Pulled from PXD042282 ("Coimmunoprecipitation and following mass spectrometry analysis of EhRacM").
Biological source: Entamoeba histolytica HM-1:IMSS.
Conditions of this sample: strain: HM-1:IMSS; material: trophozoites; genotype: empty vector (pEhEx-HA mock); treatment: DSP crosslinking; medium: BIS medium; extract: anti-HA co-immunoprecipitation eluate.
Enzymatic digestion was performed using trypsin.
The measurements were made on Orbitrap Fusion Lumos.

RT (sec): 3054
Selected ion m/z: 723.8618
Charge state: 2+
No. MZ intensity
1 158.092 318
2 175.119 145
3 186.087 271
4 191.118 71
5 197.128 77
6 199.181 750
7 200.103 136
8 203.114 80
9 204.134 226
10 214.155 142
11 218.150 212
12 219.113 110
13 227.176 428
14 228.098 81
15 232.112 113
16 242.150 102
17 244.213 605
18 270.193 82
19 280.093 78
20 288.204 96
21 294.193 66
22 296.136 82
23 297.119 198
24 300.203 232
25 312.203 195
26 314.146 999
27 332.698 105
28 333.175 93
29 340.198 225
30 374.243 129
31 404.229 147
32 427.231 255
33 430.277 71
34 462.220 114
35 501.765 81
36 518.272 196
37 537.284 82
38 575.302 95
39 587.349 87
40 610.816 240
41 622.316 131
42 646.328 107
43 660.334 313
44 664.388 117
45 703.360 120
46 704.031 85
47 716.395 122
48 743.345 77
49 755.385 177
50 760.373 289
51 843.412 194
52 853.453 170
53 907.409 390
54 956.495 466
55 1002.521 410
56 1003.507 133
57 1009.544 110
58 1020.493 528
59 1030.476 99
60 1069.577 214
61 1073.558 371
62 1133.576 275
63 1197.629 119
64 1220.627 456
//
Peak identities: y2 +AK at 218.150, y3 +W at 404.229, y4 +N at 518.272, y5 +Q at 646.328, y6 +N at 760.373, y7 +M(+15.99) at 907.409, y8 +L at 1020.493, y9 +I at 1133.576, b2 +NA at 186.087, b3 +Q at 314.146, b4 +I at 427.231, y6-NH3 at 743.345, y7-CH4SO at 843.412, y8-CH4SO at 956.495, y9-CH4SO at 1069.577, y10-CH4SO at 1197.629, b3-H2O at 296.136, b3-NH3 at 297.119, a2 at 158.092
Proposed peptide: NAQILM(+15.99)NQNWAK (firm, 99%)
Modifications: oxidation on M6 | Monoisotopic mass: 1445.7085 Da | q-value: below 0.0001 | Protein: Uncharacterized protein (EHI_096340, C4LWE7) | Position in protein: 343-354